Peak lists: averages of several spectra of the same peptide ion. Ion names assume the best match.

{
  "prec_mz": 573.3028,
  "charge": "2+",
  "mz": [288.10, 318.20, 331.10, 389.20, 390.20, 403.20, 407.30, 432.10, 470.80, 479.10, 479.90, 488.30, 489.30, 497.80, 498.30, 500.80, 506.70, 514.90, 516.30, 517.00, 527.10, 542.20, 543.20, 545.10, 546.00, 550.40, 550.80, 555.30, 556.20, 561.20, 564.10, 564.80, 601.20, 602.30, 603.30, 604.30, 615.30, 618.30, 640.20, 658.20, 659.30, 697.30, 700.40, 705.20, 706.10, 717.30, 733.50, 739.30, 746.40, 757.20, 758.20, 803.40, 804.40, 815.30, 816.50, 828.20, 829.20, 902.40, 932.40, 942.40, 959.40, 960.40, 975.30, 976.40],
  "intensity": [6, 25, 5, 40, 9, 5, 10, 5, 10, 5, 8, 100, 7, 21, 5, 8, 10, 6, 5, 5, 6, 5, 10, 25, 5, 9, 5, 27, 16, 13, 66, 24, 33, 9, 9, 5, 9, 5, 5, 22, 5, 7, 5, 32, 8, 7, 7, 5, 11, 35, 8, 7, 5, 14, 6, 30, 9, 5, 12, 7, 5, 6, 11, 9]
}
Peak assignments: 318.20 is y3 +NGK, 389.20 is y4 +A, 601.20 is y6 +LV, 700.40 is y7 +V, 815.30 is y8 +D, 975.30 is y9 +C[Carbamidomethyl], 331.10 is b3 +GIC[Carbamidomethyl], 545.10 is b5 +DV, 658.20 is b6 +L, 757.20 is b7 +V, 828.20 is b8 +A, 942.40 is b9 +N, 527.10 is b5-H2O, 640.20 is b6-H2O, 739.30 is b7-H2O, 488.30 is y5 or y9++, 564.10 is prec-H2O++, 390.20 is y4 13C, 546.00 is b5 13C, 602.30 is y6 13C, 659.30 is b6 13C, 758.20 is b7 13C, 829.20 is b8 13C
Best hit: GIC[Carbamidomethyl]DVLVANGK
Chance of being right: 0.99
Competing matches: none
Mods: carbamidomethylation on C3 | Chemical formula: C48H84N14O16S | Backbone bonds with an ion: 8 of 10 | Species: Escherichia coli | Residues whose order the peaks leave open: G1-I2, G10-K11

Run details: This one is from Escherichia coli. Fragmentation was carried out by CID. Expect fragment mass errors of up to 0.5 m/z.